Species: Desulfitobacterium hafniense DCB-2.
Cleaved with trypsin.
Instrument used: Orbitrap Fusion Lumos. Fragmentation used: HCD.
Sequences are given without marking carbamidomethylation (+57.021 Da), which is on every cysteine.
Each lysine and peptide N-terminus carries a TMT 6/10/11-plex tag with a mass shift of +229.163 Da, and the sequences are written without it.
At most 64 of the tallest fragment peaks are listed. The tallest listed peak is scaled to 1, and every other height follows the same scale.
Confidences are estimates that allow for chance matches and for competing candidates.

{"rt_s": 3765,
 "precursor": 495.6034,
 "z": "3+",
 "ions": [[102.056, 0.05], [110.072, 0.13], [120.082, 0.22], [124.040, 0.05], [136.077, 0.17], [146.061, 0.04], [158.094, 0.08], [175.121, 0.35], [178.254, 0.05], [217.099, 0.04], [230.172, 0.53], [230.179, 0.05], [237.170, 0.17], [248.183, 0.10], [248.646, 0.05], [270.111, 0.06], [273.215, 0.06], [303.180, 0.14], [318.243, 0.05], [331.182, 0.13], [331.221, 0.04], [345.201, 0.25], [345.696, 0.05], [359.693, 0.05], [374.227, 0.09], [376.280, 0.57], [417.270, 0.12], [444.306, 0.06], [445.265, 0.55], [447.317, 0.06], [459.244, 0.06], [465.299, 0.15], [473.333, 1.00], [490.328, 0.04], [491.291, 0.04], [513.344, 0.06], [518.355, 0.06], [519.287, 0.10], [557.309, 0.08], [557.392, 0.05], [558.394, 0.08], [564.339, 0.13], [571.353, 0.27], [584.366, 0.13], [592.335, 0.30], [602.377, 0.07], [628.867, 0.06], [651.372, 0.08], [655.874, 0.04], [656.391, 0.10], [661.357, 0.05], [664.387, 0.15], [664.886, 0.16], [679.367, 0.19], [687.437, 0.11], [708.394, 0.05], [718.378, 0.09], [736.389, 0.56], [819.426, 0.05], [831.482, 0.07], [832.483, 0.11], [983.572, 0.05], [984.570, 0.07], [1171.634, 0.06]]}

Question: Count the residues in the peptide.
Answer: It has 10 residues.

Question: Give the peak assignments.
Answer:
102.056 imm(E)
120.082 imm(F)
230.172 tag ion
237.170 y2²⁺
374.227 b2
376.280 y1
417.270 a3
445.265 b3
473.333 y2
564.339 a4
584.366 y3-H2O
592.335 b4
602.377 y3
651.372 a5
661.357 b5-H2O
679.367 b5
708.394 a6
718.378 b6-H2O
736.389 b6
819.426 b7-CH4SO

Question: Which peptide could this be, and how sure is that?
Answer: SGAFSGM[Oxidation]EPK
ID confidence: 99%
Close rivals: -

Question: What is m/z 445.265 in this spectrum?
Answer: The ion observed at m/z 445.265 is b3. It represents the first 3 residues (SGA), charge 1+.

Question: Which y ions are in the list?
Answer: y1, y2 and y3.